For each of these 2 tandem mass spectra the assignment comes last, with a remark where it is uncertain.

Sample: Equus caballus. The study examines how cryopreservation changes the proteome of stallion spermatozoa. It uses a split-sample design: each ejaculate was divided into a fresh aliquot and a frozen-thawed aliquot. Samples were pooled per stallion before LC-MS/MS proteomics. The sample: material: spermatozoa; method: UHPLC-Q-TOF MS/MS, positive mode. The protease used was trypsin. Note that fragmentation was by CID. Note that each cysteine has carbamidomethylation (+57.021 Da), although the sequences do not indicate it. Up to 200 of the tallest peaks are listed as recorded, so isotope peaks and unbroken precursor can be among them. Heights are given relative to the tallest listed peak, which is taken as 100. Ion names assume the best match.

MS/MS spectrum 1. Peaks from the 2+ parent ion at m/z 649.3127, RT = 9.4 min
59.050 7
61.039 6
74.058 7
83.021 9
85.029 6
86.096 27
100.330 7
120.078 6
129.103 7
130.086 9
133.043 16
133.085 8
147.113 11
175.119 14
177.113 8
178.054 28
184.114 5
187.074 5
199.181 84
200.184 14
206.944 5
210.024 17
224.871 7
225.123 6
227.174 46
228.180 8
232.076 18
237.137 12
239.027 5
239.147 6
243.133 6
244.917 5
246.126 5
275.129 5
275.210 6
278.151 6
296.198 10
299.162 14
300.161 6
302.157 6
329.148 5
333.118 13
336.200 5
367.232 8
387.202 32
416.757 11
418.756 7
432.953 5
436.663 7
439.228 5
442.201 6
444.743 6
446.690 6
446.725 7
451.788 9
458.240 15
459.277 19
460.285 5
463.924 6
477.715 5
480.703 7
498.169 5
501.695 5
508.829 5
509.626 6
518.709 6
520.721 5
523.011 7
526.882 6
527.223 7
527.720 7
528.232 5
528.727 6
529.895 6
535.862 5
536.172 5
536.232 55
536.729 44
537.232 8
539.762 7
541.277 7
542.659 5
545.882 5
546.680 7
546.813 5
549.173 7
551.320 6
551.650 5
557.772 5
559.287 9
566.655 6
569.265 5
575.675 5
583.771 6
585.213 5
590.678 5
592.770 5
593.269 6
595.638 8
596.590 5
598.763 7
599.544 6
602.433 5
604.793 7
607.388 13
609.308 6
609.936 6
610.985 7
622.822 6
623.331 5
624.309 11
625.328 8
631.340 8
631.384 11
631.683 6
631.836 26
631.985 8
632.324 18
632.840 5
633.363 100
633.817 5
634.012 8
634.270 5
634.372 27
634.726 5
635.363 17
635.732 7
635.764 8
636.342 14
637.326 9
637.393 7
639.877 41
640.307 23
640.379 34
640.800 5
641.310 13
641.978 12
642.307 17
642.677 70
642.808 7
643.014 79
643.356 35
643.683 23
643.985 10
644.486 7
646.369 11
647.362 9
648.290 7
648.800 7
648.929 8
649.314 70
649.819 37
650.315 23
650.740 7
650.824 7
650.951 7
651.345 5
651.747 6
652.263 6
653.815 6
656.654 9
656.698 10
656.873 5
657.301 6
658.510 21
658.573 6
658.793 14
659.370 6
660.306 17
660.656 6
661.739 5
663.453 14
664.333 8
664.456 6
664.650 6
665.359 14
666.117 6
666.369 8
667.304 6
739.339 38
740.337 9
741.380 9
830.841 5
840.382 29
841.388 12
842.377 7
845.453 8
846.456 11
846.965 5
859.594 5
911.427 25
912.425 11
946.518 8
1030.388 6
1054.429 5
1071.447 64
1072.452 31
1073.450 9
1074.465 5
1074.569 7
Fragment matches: 86.10 = imm L/I, 133.04 = imm C(cam), 175.12 = y1, 199.18 = a2, 200.18 = a2 M+1, 227.17 = b2, 228.18 = b2 M+1, 387.20 = b3, 439.23 = y3, 458.24 = b4, 527.22 = y9-H2O 2+, 527.72 = y9-H2O 2+ M+1, 536.23 = y9 2+, 536.73 = y9 2+ M+1, 537.23 = y9 2+ M+2, 541.28 = b5-H2O, 559.29 = b5, 583.77 = y10-H2O 2+, 592.77 = y10 2+, 593.27 = y10 2+ M+1, 624.31 = y5, 640.31 = p-H2O 2+, 640.80 = p-NH3 2+, 649.31 = p 2+, 649.82 = p 2+ M+1, 650.32 = p 2+ M+2, 657.30 = b6-NH3, 739.34 = y6, 740.34 = y6 M+1, 840.38 = y7, 841.39 = y7 M+1, 842.38 = b8-NH3, 911.43 = y8, 912.43 = y8 M+1, 1054.43 = y9-NH3, 1071.45 = y9, 1072.45 = y9 M+1, 1073.45 = y9 M+2
Sequences that fit:
#1 LICATN[+0.9840]GQTYR (confidence 98%)
Calculated mass: 1296.6132 Da | Cleavages seen: 8 of 10 | Precursor neutral mass: 1296.611 Da

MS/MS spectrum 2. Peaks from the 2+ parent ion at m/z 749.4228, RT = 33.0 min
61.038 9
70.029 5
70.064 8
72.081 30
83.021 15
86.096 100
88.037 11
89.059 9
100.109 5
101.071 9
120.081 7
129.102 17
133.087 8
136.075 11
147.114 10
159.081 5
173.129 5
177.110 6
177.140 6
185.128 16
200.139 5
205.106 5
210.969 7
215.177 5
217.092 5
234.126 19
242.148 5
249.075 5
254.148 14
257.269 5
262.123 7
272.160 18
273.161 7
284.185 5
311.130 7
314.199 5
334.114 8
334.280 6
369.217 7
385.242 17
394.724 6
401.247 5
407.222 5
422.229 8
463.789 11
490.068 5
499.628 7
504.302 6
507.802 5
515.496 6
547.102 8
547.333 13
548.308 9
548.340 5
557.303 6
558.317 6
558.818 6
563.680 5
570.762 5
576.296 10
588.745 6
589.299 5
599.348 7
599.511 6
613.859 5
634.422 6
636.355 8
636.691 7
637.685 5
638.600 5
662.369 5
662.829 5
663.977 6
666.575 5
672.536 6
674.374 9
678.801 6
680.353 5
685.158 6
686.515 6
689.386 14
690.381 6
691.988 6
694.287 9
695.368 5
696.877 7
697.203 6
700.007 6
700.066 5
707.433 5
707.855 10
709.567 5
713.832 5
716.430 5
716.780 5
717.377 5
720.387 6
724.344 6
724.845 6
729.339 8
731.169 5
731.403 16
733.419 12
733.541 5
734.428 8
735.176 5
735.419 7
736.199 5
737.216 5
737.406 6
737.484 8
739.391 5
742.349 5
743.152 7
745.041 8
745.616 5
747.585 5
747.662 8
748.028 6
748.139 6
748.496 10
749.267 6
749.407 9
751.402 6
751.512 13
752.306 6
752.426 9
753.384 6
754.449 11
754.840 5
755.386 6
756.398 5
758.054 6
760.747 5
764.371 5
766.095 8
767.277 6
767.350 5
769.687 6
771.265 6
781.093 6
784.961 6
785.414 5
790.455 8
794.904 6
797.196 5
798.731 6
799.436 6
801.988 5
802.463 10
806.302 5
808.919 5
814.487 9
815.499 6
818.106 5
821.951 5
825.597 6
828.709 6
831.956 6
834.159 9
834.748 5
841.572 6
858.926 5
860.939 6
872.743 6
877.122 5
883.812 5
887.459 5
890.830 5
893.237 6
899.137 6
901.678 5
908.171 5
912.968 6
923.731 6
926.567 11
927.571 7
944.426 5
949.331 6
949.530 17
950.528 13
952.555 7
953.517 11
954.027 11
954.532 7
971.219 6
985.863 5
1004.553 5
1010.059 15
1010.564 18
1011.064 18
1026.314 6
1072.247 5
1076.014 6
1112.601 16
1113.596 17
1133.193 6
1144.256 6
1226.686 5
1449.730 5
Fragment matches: 86.10 = imm L/I, 120.08 = imm F, 129.10 = y1-H2O, 136.08 = imm Y, 147.11 = y1, 254.15 = b3-H2O, 272.16 = b3, 273.16 = b3 M+1, 385.24 = b4, 548.31 = b5, 576.30 = y5, 689.39 = y6, 695.37 = b6, 790.46 = b7-H2O, 802.46 = y7, 949.53 = y8, 950.53 = y8 M+1, 1112.60 = y9, 1113.60 = y9 M+1
Sequences that fit:
#1 ASLLYFILSDLNK as its M+1 isotope (confidence 45%)
#2 ASLLYFILNDLSK as its M+1 isotope (confidence 45%)
More than one sequence is compatible with the scan.
Precursor neutral mass: 1496.831 Da (M+1 peak)